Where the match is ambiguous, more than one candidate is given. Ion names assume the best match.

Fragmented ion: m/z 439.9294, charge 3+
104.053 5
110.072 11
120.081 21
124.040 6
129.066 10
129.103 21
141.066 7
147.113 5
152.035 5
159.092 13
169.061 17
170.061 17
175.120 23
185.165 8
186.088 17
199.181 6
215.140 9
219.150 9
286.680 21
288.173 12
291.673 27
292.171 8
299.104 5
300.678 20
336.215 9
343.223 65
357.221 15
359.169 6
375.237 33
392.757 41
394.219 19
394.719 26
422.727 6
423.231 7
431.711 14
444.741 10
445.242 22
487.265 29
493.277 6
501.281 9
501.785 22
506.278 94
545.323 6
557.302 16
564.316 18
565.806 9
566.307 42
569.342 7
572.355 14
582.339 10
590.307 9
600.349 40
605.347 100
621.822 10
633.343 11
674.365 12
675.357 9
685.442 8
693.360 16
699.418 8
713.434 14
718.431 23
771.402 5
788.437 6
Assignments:
immonium M 104.053
y1 175.120
b5-H2O++ 291.673
b5++ 300.678
b6++ 357.221
b3 359.169
y3 375.237
b4 487.265
y4 506.278
a5 572.355
b5-H2O 582.339
b5 600.349
y5 605.347
a6 685.442
b6 713.434
y6 718.431
Sequence: SRDKLIVMSIR (99%)
Modified residues: none
Calculated mass: 1316.7598 Da
Precursor mass error: +4.9 ppm
Share of listed intensity explained: 41%
Bonds covered: 7 of 10
Organism: Nitratidesulfovibrio vulgaris
Precursor neutral mass: 1316.766 Da
Order not shown by the fragments: S1-D3, S9-I10

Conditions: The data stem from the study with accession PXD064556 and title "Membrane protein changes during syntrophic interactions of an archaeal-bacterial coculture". The study covers Nitratidesulfovibrio vulgaris str. Hildenborough and Methanococcus maripaludis S2. Conditions of this sample: material: whole cells; medium: CCMA medium, anaerobic, 37 °C; time: stationary phase. Protein digestion was performed with trypsin. Instrument and fragmentation method: Orbitrap Exploris 480, HCD.